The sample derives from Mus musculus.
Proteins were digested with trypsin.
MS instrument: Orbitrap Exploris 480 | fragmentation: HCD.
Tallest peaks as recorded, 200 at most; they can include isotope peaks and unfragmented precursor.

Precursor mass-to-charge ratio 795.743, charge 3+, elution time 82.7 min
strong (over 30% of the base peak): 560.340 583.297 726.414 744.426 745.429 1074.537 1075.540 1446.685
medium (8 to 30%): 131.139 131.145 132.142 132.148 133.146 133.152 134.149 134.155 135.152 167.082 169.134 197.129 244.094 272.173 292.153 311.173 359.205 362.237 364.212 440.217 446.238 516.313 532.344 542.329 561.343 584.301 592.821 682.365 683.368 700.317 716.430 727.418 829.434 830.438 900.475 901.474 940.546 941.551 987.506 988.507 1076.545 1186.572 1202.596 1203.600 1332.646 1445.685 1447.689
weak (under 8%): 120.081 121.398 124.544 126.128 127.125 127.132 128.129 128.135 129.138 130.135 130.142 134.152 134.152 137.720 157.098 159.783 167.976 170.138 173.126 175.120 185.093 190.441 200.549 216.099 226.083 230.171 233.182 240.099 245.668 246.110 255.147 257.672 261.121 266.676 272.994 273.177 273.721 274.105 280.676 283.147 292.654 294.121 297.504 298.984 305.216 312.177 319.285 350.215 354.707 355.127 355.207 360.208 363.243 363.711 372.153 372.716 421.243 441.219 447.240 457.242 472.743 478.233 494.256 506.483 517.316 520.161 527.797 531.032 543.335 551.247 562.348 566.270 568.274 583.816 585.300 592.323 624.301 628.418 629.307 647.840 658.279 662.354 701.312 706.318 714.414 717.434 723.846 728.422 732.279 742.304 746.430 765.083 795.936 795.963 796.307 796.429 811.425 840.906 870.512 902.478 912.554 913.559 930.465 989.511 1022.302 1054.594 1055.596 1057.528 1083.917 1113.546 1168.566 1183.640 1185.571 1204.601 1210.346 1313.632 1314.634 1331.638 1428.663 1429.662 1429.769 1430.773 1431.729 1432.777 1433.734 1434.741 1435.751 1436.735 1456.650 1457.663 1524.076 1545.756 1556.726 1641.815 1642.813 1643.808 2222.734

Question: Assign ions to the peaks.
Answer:
175.12 y(1)
272.17 y(2)
359.21 y(3)
446.24 y(4)
583.30 y(5)
292.15 y(5)²⁺
682.37 y(6)
829.43 y(7)
900.48 y(8)
987.51 y(9)
494.26 y(9)²⁺
1074.54 y(10)
1202.60 y(11)
1331.64 y(12)
1445.69 y(13)
1641.82 y(15)
362.24 b(1)
560.34 b(3)
744.43 b(5)
940.55 b(7)
1054.59 b(8)
1183.64 b(9)
1057.53 b(18)²⁺
255.15 y(2)-NH3
566.27 y(5)-NH3
283.15 y(5)-H2O²⁺
811.43 y(7)-H2O
1185.57 y(11)-NH3
1313.63 y(12)-H2O
1428.66 y(13)-NH3
542.33 b(3)-H2O
726.41 b(5)-H2O
532.34 a(3)
716.43 a(5)
912.55 a(7)
157.10 int. PS-CO
167.08 int. PS-H2O
169.13 int. PV-CO
185.09 int. PS
197.13 int. PV
216.10 int. QS
226.08 int. NE-H2O
244.09 int. NE
246.11 int. SSA
311.17 int. PVN
372.15 int. NEQ
440.22 int. PVNE
568.27 int. PVNEQ
624.30 int. PSPVNE
120.08 imm F
305.22 cleaved tag
126.13 tag reporter
127.13 tag reporter
127.13 tag reporter
128.13 tag reporter
128.14 tag reporter
129.14 tag reporter
130.14 tag reporter
130.14 tag reporter
131.14 tag reporter
131.15 tag reporter
132.14 tag reporter
132.15 tag reporter
133.15 tag reporter
133.15 tag reporter
134.15 tag reporter
134.15 tag reporter
134.15 tag reporter
134.16 tag reporter
135.15 tag reporter
170.14 int. PV-CO isotope
273.18 y(2) isotope
292.65 y(5)²⁺ isotope
312.18 int. PVN isotope
360.21 y(3) isotope
363.24 b(1) isotope
441.22 int. PVNE isotope
447.24 y(4) isotope
543.34 b(3)-H2O isotope
561.34 b(3) isotope
562.35 b(3) 2nd isotope
584.30 y(5) isotope
585.30 y(5) 2nd isotope
683.37 y(6) isotope
717.43 a(5) isotope
727.42 b(5)-H2O isotope
728.42 b(5)-H2O 2nd isotope
745.43 b(5) isotope
746.43 b(5) 2nd isotope
830.44 y(7) isotope
901.47 y(8) isotope
902.48 y(8) 2nd isotope
913.56 a(7) isotope
941.55 b(7) isotope
988.51 y(9) isotope
989.51 y(9) 2nd isotope
1055.60 b(8) isotope
1075.54 y(10) isotope
1076.55 y(10) 2nd isotope
1186.57 y(11)-NH3 isotope
1203.60 y(11) isotope
1204.60 y(11) 2nd isotope
1314.63 y(12)-H2O isotope
1429.66 y(13)-NH3 isotope
1642.81 y(15) isotope
1643.81 y(15) 2nd isotope

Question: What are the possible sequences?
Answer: (tmtpro)-GPTPSPVNEQSSAFVHSSPR, probability 0.99

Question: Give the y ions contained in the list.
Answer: y1, y2, y3, y4, y5, y6, y7, y8, y9, y10, y11, y12, y13 and y15.